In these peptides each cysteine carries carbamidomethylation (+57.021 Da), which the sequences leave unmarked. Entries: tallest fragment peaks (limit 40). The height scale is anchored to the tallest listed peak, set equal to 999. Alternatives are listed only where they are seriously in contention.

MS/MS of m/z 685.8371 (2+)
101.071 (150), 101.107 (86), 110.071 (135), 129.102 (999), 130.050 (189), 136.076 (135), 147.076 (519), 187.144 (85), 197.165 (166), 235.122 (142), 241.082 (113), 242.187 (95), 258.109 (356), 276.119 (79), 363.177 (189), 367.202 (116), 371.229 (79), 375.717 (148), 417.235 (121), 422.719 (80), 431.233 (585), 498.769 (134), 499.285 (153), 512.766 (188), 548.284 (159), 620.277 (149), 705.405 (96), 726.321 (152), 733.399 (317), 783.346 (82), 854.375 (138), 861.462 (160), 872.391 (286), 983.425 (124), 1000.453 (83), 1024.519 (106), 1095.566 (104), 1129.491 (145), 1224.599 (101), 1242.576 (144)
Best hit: KLEGAPHQYAEQ
Reliability: 0.99
Could also be: none found
Chemical formula: C60H91N17O20
Monoisotopic mass: 1369.6626 Da
Share of listed intensity explained: 73%
Backbone bonds with an ion: 9 of 11
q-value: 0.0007
Neutral mass: 1369.660 Da
Stretches of unproven order: G4-A5, P6-H7
Annotation: [(101.071, "imm. Q"), (101.107, "a1"), (110.071, "imm. H"), (130.050, "y1-NH3"), (136.076, "imm. Y"), (147.076, "y1"), (235.122, "int(PH)"), (242.187, "b2"), (258.109, "y2-H2O"), (276.119, "y2"), (363.177, "int(PHQ)"), (367.202, "b7^2+"), (371.229, "b3"), (422.719, "b8-NH3^2+"), (431.233, "b8^2+"), (499.285, "b5"), (512.766, "b9^2+"), (548.284, "b10^2+"), (705.405, "a7"), (726.321, "int(PHQYAE)"), (733.399, "b7"), (854.375, "y7-H2O"), (861.462, "b8"), (872.391, "y7"), (983.425, "y9-NH3"), (1000.453, "y9"), (1024.519, "b9"), (1095.566, "b10"), (1129.491, "y10"), (1224.599, "b11"), (1242.576, "y11")]

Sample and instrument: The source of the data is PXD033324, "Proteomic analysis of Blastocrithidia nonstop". Experimental condition: organism: Blastocrithidia nonstop; strain: p57; material: cells; extract: tryptic peptides (FASP). Proteolysis: trypsin. Recorded with HCD fragmentation (instrument: LTQ Orbitrap Elite).